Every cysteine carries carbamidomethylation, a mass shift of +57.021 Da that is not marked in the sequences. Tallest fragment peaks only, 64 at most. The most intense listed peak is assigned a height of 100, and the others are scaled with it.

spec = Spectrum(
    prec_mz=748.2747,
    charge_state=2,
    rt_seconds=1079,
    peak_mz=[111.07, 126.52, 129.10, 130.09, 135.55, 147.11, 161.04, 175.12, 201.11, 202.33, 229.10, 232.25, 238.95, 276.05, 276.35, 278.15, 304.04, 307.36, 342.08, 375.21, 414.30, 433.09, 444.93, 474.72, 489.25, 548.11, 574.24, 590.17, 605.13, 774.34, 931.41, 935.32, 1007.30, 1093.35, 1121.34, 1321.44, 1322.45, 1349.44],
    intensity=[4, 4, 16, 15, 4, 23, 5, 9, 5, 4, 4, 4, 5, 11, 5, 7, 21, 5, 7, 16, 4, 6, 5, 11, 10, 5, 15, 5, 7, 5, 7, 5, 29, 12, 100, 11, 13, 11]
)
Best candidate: unknown
Observed mass: 1494.535 Da

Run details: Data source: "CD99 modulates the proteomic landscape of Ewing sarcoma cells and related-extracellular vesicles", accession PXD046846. Source species: Homo sapiens. Experimental condition: strain: TC-71; material: extracellular vesicles from cell culture medium; health: Ewing sarcoma; medium: IMDM with 10% vesicle-depleted fetal bovine serum; time: 24 h conditioning; extract: RIPA lysate, tryptic digest. The peptides result from digestion with trypsin. Acquisition was done on Q Exactive.